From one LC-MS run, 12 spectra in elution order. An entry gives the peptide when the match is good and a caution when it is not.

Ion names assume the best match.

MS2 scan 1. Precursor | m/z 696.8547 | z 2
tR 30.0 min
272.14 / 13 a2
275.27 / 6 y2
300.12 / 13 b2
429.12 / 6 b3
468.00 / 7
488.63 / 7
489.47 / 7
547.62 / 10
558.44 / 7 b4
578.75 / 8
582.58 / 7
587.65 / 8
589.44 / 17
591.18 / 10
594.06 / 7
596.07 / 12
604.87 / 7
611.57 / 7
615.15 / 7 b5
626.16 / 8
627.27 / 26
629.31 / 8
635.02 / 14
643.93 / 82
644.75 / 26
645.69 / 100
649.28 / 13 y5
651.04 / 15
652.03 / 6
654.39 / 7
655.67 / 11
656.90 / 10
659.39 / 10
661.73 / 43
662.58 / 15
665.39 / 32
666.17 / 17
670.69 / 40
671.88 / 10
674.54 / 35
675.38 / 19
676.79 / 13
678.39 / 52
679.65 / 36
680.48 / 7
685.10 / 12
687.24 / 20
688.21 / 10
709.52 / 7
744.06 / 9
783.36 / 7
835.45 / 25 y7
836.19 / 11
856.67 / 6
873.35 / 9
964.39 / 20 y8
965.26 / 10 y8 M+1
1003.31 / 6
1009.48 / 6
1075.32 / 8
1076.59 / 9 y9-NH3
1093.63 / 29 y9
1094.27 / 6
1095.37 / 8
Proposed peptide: [Carbamidomethyl]-LEEEGEQFVKK
Match confidence: very low, 35%
Next best: other (moderate, 65%)
Observed mass: 1391.695 Da

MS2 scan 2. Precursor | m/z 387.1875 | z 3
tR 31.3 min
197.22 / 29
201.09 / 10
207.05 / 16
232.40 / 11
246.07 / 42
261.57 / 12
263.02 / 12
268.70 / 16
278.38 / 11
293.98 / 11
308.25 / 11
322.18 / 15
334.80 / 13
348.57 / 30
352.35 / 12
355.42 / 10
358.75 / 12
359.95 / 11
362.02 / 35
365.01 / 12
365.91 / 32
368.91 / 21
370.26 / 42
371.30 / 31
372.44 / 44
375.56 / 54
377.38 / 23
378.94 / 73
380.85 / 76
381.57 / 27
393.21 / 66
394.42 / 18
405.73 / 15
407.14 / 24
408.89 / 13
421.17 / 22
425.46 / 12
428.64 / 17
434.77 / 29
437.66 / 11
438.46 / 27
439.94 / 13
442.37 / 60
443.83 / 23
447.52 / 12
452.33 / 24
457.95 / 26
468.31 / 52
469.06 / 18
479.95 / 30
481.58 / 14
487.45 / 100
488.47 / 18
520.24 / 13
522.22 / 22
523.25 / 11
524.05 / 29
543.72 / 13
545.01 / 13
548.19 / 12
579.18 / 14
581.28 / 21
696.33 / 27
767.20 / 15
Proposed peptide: no reliable match
Observed mass: 1158.541 Da

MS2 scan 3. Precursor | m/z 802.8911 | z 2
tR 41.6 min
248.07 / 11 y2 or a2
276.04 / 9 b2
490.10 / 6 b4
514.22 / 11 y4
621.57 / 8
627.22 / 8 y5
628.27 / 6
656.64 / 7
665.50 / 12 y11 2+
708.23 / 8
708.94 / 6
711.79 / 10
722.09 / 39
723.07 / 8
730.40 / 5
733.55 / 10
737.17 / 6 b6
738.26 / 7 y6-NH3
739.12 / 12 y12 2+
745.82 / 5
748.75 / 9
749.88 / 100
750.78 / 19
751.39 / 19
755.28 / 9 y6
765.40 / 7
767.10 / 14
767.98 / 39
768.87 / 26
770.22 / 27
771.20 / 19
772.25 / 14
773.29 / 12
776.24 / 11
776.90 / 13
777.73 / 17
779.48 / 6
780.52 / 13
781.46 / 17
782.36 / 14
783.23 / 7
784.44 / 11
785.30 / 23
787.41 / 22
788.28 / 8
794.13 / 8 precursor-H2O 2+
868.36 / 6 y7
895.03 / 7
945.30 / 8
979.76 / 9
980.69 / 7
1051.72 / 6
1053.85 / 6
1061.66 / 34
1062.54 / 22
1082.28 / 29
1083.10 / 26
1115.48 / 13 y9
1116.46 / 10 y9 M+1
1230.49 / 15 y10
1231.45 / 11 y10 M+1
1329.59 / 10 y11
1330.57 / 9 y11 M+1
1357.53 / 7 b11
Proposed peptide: [Carbamidomethyl]-AFVDSC[Carbamidomethyl]LQLHETK
Match confidence: very low, 35%
Next best: other (moderate, 65%)
Observed mass: 1603.768 Da

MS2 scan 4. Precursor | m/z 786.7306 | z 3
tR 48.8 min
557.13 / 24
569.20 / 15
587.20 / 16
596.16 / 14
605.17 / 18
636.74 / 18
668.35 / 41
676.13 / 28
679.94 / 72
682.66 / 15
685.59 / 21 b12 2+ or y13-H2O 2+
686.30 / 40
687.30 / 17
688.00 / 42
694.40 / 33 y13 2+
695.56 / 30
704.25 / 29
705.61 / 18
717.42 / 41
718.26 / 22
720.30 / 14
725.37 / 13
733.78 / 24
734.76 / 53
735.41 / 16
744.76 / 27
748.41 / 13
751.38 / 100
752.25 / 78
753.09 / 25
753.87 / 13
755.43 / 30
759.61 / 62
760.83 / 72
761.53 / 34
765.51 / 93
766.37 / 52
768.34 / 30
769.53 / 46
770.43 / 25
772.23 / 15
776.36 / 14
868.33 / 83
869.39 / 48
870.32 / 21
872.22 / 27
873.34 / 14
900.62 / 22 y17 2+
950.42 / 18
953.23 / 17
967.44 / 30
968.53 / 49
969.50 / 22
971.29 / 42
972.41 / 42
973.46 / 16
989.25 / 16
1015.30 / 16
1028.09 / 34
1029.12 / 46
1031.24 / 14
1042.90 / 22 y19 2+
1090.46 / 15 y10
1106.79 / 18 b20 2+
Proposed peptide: [Carbamidomethyl]-GC[Carbamidomethyl]FHAEIVPVTTTVLNDKGDK
Match confidence: moderate, 65%
Next best: GC[Carbamidomethyl]FH[Carbamidomethyl]AEIVPVTTTVLNDKGDK (very low, 15%); other (very low, 20%)
The doubt is over which residue is modified.
Observed mass: 2357.170 Da

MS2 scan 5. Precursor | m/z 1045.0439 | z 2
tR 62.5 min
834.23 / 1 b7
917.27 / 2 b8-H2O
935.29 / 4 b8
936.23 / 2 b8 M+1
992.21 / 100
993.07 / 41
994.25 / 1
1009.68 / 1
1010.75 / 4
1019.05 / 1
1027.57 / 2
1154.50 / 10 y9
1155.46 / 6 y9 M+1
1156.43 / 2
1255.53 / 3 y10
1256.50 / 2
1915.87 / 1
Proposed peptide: EIIVTDYTPQNLQE[Carbamidomethyl]LQK
Match confidence: very low, 35%
Next best: other (moderate, 65%)
Observed mass: 2088.073 Da

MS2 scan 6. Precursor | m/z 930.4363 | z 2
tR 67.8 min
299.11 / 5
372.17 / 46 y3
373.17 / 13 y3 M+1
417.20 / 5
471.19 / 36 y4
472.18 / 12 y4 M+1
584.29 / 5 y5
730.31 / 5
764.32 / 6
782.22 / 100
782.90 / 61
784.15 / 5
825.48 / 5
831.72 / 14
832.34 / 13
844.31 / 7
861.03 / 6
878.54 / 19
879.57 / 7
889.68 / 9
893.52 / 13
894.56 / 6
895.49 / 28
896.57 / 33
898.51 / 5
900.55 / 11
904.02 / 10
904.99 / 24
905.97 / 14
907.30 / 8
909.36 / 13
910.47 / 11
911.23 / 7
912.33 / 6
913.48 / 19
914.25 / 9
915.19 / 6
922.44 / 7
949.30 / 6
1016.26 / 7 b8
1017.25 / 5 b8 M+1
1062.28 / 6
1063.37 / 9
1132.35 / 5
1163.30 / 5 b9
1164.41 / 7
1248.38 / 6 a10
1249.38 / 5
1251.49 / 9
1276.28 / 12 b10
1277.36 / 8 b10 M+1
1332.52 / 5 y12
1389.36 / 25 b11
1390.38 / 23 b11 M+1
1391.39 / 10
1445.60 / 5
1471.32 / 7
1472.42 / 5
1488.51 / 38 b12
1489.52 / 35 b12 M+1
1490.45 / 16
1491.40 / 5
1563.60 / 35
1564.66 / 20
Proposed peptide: [Carbamidomethyl]-C[Carbamidomethyl]FYNSDGDFLIVPQK
Match confidence: moderate, 70%
Next best: other (very low, 30%)
Observed mass: 1858.858 Da

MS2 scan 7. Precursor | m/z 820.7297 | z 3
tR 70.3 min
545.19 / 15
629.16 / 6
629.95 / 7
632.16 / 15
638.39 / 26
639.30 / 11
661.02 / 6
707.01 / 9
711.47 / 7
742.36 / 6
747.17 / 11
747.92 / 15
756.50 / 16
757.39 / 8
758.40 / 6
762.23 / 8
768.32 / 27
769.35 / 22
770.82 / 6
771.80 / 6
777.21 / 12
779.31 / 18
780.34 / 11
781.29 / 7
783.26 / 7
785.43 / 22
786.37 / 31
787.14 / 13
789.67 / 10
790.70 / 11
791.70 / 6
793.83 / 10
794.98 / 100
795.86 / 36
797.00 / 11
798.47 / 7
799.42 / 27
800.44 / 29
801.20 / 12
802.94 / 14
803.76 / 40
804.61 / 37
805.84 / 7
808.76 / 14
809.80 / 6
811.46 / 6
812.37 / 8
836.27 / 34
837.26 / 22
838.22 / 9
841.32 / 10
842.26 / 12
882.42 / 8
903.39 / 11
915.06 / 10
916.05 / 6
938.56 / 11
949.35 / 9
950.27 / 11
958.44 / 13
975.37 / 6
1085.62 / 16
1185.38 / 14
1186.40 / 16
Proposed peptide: unidentified
Observed mass: 2459.167 Da

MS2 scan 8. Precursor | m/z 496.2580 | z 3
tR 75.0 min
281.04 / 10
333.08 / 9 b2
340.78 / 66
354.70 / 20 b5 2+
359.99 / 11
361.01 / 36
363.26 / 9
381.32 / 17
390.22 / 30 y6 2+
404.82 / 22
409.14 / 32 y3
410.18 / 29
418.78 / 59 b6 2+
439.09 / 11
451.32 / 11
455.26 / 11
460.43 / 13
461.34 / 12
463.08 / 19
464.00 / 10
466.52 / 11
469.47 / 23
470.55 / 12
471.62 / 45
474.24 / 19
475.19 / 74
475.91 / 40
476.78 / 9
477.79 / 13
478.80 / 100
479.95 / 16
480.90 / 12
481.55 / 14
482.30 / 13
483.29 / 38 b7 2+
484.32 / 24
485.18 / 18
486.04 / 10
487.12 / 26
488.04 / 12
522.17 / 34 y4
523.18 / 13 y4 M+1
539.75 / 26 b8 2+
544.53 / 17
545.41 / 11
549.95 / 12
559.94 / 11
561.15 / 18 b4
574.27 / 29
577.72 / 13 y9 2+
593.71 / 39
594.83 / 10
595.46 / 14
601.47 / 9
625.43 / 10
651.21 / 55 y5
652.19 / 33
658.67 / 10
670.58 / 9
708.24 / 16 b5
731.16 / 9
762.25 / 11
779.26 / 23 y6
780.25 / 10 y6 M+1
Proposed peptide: [Carbamidomethyl]-FKDIFQEIFDK
Match confidence: low, 40%
Next best: FK[Carbamidomethyl]DIFQEIFDK (very low, 30%); other (very low, 30%)
The doubt is over which residue is modified.
Observed mass: 1485.752 Da

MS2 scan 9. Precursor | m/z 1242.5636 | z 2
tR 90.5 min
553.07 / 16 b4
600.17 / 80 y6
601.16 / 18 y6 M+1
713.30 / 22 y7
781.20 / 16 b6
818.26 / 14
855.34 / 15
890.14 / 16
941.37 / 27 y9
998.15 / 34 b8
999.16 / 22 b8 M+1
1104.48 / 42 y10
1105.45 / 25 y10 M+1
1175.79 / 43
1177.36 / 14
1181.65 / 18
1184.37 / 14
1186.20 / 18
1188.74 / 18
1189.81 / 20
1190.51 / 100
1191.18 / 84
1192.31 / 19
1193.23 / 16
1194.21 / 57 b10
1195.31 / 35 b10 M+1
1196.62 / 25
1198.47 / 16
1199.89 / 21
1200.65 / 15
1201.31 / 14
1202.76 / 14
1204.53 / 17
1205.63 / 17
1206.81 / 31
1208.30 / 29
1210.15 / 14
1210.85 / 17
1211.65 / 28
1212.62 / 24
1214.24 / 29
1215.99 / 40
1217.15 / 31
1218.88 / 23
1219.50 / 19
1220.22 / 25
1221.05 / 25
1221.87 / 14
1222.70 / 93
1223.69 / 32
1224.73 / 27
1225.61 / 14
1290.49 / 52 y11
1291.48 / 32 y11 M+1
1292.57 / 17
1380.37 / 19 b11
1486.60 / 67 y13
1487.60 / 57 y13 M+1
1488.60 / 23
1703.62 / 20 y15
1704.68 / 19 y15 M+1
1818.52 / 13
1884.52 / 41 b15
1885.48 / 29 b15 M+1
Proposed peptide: [Carbamidomethyl]-C[Carbamidomethyl]GYDLDGC[Carbamidomethyl]PVWYDIIGPLDAK
Match confidence: moderate, 70%
Next best: other (very low, 30%)
Observed mass: 2483.113 Da

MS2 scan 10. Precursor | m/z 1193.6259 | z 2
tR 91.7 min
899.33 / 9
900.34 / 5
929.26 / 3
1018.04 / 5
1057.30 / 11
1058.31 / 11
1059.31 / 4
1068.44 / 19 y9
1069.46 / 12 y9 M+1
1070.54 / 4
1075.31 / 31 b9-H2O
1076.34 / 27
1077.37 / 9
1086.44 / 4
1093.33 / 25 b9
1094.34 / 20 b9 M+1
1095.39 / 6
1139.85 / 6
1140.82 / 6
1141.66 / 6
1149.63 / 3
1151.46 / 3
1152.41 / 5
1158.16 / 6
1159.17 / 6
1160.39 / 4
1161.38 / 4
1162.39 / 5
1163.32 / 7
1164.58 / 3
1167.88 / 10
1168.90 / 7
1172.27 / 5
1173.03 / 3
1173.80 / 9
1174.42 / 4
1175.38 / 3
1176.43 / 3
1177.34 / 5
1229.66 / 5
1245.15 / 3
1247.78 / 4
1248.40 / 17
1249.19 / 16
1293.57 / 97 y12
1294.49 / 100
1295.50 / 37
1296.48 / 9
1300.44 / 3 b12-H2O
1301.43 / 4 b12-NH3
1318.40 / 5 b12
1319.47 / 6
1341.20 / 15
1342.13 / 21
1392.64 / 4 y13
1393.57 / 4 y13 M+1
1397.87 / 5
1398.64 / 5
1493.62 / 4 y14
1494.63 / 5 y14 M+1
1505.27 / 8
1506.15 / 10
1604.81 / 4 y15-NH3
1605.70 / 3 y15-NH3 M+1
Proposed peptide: FWGTSWQTVPGAPSWLDLPIK
Match confidence: very low, 25%
Next best: other (moderate, 75%)
Observed mass: 2385.237 Da

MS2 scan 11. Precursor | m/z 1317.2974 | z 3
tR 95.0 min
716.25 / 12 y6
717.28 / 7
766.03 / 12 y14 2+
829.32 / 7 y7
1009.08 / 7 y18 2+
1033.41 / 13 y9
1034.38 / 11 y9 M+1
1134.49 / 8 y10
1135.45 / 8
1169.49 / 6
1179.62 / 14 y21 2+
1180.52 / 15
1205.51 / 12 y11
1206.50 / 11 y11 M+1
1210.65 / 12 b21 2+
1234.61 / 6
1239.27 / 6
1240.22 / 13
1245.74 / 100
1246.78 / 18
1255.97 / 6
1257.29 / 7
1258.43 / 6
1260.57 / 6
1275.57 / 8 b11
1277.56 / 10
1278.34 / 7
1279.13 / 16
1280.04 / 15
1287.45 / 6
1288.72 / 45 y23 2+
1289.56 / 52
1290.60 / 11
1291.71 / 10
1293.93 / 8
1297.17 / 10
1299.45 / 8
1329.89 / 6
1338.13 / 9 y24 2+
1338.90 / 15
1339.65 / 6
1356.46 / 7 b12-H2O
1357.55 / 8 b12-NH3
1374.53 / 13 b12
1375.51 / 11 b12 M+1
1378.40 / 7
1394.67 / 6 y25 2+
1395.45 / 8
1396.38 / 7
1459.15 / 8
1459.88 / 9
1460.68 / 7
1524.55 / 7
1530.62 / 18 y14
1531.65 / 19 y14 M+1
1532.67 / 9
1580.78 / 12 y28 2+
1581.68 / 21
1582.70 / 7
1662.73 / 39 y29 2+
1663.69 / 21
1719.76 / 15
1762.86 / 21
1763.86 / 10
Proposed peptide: ESPLSLYNEELVSMNVQGDYEPIDATGFININSLR with a sodium ion in place of a proton (+21.982 Da) (unlocalised)
Match confidence: low, 40%
Next best: other (low, 60%)
Observed mass: 3948.870 Da

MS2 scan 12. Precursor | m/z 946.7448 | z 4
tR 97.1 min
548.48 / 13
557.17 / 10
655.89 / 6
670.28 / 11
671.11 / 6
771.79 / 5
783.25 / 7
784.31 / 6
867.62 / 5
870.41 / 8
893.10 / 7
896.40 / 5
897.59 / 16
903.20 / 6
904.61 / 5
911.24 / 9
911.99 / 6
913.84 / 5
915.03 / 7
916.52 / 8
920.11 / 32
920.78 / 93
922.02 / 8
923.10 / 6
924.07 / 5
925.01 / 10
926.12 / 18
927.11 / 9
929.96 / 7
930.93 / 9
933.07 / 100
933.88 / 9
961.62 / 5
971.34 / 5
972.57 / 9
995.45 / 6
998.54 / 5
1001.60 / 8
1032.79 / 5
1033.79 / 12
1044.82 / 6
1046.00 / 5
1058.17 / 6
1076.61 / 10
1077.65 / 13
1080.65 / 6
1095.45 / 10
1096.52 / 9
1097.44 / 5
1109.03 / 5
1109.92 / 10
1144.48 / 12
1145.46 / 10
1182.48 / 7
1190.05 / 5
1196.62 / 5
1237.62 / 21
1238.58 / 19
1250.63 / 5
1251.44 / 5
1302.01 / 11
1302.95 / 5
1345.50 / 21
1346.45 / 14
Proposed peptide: unassigned
Observed mass: 3782.950 Da

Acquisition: Conditions of this sample: material: liver. Digestion protease: trypsin. Tandem mass spectra were obtained by CID. Fragment tolerance: 0.5 m/z.